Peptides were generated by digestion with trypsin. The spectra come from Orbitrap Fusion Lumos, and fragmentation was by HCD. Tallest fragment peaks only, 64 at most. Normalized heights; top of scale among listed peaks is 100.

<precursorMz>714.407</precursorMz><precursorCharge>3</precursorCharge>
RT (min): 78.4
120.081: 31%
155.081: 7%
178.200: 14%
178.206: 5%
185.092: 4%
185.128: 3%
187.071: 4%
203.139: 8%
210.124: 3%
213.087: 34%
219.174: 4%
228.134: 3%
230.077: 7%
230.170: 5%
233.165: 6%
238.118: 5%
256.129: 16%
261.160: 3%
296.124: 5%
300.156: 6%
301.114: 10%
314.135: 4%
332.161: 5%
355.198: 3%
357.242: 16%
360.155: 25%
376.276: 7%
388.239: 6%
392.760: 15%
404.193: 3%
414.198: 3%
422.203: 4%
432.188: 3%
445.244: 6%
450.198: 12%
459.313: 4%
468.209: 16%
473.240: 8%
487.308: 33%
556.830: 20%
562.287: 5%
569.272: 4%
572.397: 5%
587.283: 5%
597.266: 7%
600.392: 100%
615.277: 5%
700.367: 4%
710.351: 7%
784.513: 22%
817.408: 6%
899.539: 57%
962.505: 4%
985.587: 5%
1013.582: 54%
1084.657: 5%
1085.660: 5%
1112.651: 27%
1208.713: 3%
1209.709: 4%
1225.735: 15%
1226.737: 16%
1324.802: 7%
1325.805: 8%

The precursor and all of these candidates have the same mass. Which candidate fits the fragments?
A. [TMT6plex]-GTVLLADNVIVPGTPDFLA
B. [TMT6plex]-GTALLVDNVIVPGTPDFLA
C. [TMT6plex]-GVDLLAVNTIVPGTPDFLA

[TMT6plex]-GTVLLADNVIVPGTPDFLA (A).

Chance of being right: 0.99
Marked peaks:
m/z 120.081: imm F
m/z 155.081: int PG
m/z 185.092: int PD-CO
m/z 185.128: y2-H2O
m/z 187.071: int AD
m/z 203.139: y2
m/z 213.087: int PD
m/z 230.077: int DN
m/z 230.170: tag ion
m/z 233.165: int FL-CO
m/z 238.118: int PGT-H2O
m/z 256.129: int PGT
m/z 261.160: int FL
m/z 296.124: int TPD-H2O
m/z 300.156: int LAD
m/z 301.114: int ADN
m/z 314.135: int TPD
m/z 355.198: int VPGT
m/z 360.155: int PDF
m/z 388.239: b2
m/z 414.198: int LADN
m/z 459.313: a3
m/z 468.209: int PGTPD
m/z 473.240: int PDFL
m/z 487.308: b3
m/z 562.287: y5
m/z 572.397: a4
m/z 600.392: b4
m/z 615.277: int PGTPDF
m/z 784.513: b6
m/z 817.408: y8
m/z 899.539: b7
m/z 985.587: a8
m/z 1013.582: b8
m/z 1084.657: a9
m/z 1085.660: a9 13C
m/z 1112.651: b9
m/z 1208.713: b10-NH3
m/z 1209.709: b10-NH3 13C
m/z 1225.735: b10
m/z 1226.737: b10 13C
m/z 1324.802: b11
m/z 1325.805: b11 13C